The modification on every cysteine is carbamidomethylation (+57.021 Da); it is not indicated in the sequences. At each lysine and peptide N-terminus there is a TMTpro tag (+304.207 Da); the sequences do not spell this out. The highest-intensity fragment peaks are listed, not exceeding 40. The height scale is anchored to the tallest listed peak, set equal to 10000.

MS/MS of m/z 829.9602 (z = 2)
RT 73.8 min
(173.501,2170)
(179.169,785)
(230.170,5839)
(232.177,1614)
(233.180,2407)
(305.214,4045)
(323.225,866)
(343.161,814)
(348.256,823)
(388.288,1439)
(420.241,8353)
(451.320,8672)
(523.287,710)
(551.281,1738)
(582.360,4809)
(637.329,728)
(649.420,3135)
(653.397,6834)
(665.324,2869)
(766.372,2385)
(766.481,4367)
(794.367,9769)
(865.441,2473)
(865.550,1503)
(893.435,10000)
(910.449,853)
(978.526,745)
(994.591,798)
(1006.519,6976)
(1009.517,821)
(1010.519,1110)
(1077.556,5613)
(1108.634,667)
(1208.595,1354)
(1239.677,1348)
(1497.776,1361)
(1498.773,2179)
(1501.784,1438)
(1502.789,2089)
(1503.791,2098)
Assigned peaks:
b5 893.435
b4 794.367
y1 451.320
b1 420.241
b6 1006.519
y3 653.397
b7 1077.556
y2 582.360
y4 766.481
tag ion 305.214
b3 665.324
a5 865.441
a4 766.372
b2 551.281
y5 865.550
b8 1208.595
y8 1239.677
internal NEV 343.161
y6 994.591
a6 978.526
a3 637.329
a2 523.287
y7 1108.634
Peptide candidates:
* DMNEVLAMK - secure, 99%
Mods: only the fixed ones
Molecular formula: C59[13C]14H125N13[15N]4O21S2
Theoretical neutral mass: 1657.9028 Da
Precursor mass error: +1.8 ppm
Backbone bonds with an ion: 8 of 8
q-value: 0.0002
Protein match: Ankyrin repeat and MYND domain containing 2 (Ankmy2, A0ABK0LW01)
Location: 277-285
Organism: Rattus norvegicus
Precursor neutral mass: 1657.906 Da
Residues whose order the peaks leave open: none

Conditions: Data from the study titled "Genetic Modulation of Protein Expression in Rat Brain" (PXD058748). This one is from Rattus norvegicus. Experimental condition: material: whole brain. Proteins were proteolysed with trypsin. Instrument: Orbitrap Fusion, HCD.